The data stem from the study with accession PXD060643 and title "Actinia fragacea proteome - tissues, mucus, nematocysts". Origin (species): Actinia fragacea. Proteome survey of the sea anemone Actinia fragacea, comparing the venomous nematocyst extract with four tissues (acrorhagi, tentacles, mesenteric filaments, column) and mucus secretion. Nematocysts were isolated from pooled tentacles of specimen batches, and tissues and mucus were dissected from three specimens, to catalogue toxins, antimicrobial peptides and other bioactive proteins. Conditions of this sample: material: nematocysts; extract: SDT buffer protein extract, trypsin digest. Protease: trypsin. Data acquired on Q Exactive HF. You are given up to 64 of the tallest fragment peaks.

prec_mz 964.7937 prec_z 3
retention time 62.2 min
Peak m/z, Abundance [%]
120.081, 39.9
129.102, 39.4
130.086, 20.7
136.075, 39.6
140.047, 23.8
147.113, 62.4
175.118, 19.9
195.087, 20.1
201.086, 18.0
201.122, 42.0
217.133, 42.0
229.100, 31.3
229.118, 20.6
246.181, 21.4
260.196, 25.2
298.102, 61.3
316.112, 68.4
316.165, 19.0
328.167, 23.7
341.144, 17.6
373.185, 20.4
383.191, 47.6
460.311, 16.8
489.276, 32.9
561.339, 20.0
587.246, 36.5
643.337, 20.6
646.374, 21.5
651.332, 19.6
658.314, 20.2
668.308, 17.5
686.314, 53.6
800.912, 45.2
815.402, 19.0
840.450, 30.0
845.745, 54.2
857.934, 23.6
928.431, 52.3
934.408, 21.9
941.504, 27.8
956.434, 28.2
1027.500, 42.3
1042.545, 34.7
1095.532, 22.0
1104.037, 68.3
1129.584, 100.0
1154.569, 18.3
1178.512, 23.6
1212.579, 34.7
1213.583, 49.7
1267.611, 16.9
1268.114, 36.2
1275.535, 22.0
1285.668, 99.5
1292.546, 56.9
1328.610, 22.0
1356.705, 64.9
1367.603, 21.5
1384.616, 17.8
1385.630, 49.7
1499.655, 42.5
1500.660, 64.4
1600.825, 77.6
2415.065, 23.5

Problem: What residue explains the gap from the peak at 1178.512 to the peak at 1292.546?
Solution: The observed gap, 114.034, agrees with the residue mass of asparagine (N), 114.043.

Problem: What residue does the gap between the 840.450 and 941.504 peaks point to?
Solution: A gap of 101.054 fits threonine (T), residue mass 101.048.

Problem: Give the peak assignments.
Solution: 120.081: immonium F | 129.102: a2 | 130.086: y1-NH3 | 136.075: immonium Y | 147.113: y1 | 195.087: int. GH | 201.122: int. SI | 229.100: int. PM | 260.196: y2 | 316.165: int. PFA | 328.167: int. PMV | 341.144: b4-H2O | 373.185: int. PFAG | 460.311: y4 | 587.246: b6 | 643.337: y13++ | 646.374: y6 | 668.308: b7-H2O | 686.314: b7 | 800.912: y16++ | 840.450: y8 | 857.934: y17++ | 941.504: y9 | 1042.545: y10 | 1095.532: y23-NH3++ | 1104.037: y23++ | 1129.584: y11 | 1178.512: b13 | 1267.611: y26++ | 1268.114: y26++ iso1 | 1275.535: b14-NH3 | 1285.668: y13 | 1292.546: b14 | 1356.705: y14 | 1600.825: y16 | 2415.065: b26-H2O

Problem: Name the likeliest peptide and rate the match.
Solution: VGDSPMVGSGGYANPFAGVSTTGHGESILK
Conf.: highly likely, 90%